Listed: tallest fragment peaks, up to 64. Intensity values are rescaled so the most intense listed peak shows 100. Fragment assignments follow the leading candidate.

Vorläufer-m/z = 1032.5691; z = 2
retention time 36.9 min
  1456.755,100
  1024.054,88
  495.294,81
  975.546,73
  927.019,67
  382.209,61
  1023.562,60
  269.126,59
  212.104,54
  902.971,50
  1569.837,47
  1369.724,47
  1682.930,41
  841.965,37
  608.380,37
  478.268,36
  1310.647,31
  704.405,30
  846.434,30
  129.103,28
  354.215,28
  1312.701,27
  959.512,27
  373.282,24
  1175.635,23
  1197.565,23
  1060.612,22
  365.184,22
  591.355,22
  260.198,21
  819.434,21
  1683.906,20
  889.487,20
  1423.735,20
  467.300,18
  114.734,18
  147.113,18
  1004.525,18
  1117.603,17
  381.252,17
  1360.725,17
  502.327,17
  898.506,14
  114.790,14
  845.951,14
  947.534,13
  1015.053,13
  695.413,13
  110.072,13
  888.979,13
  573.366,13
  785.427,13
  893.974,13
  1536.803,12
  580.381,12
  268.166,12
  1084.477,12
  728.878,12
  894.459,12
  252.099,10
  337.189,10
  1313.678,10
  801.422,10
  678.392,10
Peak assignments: 147.113 = y1 +K, 260.198 = y2 +L, 373.282 = y3 +L, 502.327 = y4 +E, 573.366 = y5 +A, 704.405 = y6 +M, 819.434 = y7 +D, 947.534 = y8 +K, 1060.612 = y9 +L, 1175.635 = y10 +D, 1312.701 = y11 +H, 1369.724 = y12 +G, 1456.755 = y13 +S, 728.878 = y13++, 1569.837 = y14 +I, 785.427 = y14++, 1682.930 = y15 +L, 841.965 = y15++, 898.506 = y16++ +I, 927.019 = y17++ +G, 975.546 = y18++ +P, 212.104 = b2 +NP, 269.126 = b3 +G, 382.209 = b4 +I, 495.294 = b5 +L, 608.380 = b6 +I, 695.413 = b7 +S, 889.487 = b9 +GH, 1004.525 = b10 +D, 1117.603 = b11 +L, 1360.725 = b13 +KD, 846.434 = b16++ +MAE, 902.971 = b17++ +L, 959.512 = b18++ +L, 129.103 = y1-H2O, 801.422 = y7-H2O, 252.099 = b3-NH3, 365.184 = b4-NH3, 478.268 = b5-NH3, 591.355 = b6-NH3, 678.392 = b7-NH3, 893.974 = b17-H2O++, 894.459 = b17-NH3++, 354.215 = a4, 467.300 = a5, 580.381 = a6, 1023.562 = p-H2O++, 1024.054 = p-NH3++, 268.166 = int(PGI), 381.252 = int(PGIL), 110.072 = H immonium
Best match: NPGILISGHDLKDMAELLK, probability 99%
Modified residues: none | Molecular formula: C91H154N24O28S | Monoisotopic mass: 2063.1085 Da | Intensity explained: 88% | Precursor neutral mass: 2063.124 Da

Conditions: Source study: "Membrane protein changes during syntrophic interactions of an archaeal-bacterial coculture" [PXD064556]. Organisms in this study: Nitratidesulfovibrio vulgaris str. Hildenborough and Methanococcus maripaludis S2. Experimental condition: material: whole cells; medium: CCMA medium, anaerobic, 37 °C; time: stationary phase. Proteins were subjected to digestion with trypsin. Tandem mass spectra were obtained on Orbitrap Exploris 480 by means of HCD fragmentation.